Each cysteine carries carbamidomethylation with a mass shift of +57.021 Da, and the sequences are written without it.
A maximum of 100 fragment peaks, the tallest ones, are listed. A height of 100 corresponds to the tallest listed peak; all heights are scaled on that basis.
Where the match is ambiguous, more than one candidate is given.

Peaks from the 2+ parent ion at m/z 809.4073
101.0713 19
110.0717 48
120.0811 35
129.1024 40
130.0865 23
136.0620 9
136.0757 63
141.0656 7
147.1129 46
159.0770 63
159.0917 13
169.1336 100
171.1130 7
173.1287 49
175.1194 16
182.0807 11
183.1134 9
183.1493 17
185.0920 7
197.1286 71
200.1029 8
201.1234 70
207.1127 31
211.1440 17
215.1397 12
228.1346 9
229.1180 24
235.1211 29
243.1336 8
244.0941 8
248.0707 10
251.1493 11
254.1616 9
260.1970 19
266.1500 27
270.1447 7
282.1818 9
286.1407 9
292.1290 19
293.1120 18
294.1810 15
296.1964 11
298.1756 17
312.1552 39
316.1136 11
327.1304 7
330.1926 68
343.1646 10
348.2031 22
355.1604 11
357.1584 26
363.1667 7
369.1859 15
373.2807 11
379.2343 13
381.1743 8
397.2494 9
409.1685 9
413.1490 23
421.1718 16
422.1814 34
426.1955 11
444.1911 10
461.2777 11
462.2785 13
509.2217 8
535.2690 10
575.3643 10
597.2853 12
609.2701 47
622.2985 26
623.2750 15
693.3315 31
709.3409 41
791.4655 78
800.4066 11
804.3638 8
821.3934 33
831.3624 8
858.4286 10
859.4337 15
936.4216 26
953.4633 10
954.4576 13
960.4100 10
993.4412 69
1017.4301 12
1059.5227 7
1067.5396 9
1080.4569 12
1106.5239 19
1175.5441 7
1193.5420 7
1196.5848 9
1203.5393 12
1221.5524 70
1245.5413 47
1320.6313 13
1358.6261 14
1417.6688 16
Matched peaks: 1245.5413 (b11+), 147.1129 (y1+), 129.1024 (y1-H2O+), 130.0865 (y1-NH3+), 260.1970 (y2+), 369.1859 (b3+), 623.2750 (b11++), 1358.6261 (b12+), 1017.4301 (b9+), 800.4066 (precursor-H2O++), 373.2807 (y3+), 960.4100 (b8+), 254.1616 (b2+), 509.2217 (b9++), 831.3624 (b7+)
Call: RPDMTTEEGLDLLK
Confidence: fairly confident
Competing matches: none close
Mods: none
Formula: C68H116N18O25S
Calculated monoisotopic mass: 1616.8080 Da
Precursor error: -4.9 ppm
Bonds covered: 8 of 13
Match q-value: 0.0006
Protein's organism: Saccharomyces cerevisiae
Observed mass: 1616.800 Da
Termini: one end was not made by the enzyme
Order not shown by the fragments: R1-P2, M4-E7, L10-D11

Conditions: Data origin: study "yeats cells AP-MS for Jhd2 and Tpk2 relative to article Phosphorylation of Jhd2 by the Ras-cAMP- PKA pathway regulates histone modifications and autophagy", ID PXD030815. The sample was prepared from Saccharomyces cerevisiae. Sample details: material: affinity-purified protein complexes from cell lysate; medium: YPD rich medium; time: grown to OD600 1.0; extract: anti-FLAG or IgG bead affinity purification, on-bead trypsin digest. The digestion used trypsin. Spectra were recorded on Q Exactive HF using HCD fragmentation.